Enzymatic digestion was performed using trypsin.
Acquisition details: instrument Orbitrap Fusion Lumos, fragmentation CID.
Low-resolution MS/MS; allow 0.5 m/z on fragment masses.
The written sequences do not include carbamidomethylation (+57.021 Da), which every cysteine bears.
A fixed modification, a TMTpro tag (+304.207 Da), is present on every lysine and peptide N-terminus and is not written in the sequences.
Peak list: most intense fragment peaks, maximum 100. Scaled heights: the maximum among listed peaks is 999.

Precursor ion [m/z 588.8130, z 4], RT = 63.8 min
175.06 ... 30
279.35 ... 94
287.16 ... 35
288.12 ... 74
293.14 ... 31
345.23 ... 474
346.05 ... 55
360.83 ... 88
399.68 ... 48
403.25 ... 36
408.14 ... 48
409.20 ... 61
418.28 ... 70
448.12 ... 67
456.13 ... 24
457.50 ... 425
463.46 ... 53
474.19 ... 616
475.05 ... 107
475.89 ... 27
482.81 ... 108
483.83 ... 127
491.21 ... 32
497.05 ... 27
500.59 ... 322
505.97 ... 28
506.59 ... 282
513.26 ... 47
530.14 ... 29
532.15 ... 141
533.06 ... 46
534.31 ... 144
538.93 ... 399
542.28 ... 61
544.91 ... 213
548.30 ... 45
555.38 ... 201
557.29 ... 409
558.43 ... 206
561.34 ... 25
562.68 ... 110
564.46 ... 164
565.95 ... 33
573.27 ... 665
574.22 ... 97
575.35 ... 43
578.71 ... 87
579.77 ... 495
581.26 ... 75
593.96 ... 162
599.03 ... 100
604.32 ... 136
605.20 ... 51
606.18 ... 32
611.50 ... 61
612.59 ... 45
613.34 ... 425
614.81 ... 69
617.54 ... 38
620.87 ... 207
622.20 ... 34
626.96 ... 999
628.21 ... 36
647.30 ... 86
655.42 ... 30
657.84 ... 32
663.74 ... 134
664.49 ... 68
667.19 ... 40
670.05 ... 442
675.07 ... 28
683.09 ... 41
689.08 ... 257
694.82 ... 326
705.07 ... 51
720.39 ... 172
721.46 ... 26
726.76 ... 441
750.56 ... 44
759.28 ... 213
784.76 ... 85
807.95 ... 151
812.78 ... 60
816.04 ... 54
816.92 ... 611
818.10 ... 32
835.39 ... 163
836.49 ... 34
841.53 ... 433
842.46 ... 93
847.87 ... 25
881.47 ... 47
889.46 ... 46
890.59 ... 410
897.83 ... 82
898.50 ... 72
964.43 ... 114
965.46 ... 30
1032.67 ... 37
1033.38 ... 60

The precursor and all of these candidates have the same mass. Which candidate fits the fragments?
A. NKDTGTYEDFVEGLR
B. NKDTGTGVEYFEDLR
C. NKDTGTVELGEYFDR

The answer is A. Ion matches (b and y): 23 for A, 12 for B and 8 for C.

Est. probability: 99%
Interpreted peaks: 175.06 [y1]; 288.12 [y2]; 345.23 [y3]; 360.83 [y6^2+]; 418.28 [y7^2+]; 474.19 [y4]; 475.05 [y4 isotope]; 482.81 [y8^2+]; 483.83 [b3^2+]; 534.31 [b4^2+]; 555.38 [y5-H2O or y9-H2O^2+]; 562.68 [b5^2+]; 564.46 [y9^2+]; 573.27 [y5]; 574.22 [y5 isotope]; 613.34 [b6^2+]; 614.81 [y10^2+]; 694.82 [b7^2+]; 720.39 [y6]; 721.46 [y6 isotope]; 759.28 [b8^2+]; 807.95 [b9-H2O^2+]; 816.92 [b9^2+]; 835.39 [y7]; 836.49 [y7 isotope]; 890.59 [b10^2+]; 964.43 [y8]; 965.46 [y8 isotope]